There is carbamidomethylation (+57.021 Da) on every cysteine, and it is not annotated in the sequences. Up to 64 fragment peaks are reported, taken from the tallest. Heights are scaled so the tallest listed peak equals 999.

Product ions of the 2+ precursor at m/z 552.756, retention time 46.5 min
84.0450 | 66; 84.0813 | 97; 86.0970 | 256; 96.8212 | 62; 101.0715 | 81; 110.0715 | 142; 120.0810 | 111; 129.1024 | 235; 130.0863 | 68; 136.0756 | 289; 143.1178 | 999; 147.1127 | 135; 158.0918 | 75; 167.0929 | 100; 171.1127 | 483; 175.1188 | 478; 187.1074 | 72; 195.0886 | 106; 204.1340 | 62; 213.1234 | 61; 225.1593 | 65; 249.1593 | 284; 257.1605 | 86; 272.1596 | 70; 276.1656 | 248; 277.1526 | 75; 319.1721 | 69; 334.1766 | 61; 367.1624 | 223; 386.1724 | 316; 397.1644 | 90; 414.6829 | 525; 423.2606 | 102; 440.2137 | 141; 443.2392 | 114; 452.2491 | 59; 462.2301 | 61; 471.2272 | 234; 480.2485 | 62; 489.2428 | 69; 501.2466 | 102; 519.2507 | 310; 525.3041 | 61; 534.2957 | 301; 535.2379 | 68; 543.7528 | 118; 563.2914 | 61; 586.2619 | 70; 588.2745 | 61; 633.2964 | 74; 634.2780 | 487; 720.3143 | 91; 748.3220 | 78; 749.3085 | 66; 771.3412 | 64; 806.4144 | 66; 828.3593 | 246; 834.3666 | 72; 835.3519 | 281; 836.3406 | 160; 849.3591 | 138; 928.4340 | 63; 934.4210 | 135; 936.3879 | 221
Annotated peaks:
y1 +R 175.12
y2 +T 276.17
y4 +GE 462.23
y5 +G 519.25
y6 +N[+0.9840] 634.28
y7 +H 771.34
y7++ 386.17
y8 +G 828.36
y8++ 414.68
b2 +YL 277.15
b3 +G 334.18
b5 +HN[+0.9840] 586.26
y1-NH3 158.09
a2 249.16
precursor-H2O++ 543.75
LG-CO internal 143.12
GH-CO internal 167.09
LG internal 171.11
GH internal 195.09
Imm-E-H2O 84.05
Imm-L/I 86.10
Imm-H 110.07
Imm-Y 136.08
Peptide matches: {"YLGHN[+0.9840]GGETR": "98%"}
Modified residues: deamidation on N5
Formula: C46H69N15O17
Calculated monoisotopic mass: 1103.4996 Da
Bonds covered: 7 of 9
Order not shown by the fragments: Y1-L2, G7-E8

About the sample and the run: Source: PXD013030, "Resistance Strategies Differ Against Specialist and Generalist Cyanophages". Recorded for this sample: organism: Synechococcus; treatment: cyanophage infection. For digestion, trypsin was used. Peptides were fragmented with HCD and the spectra were recorded on Q Exactive.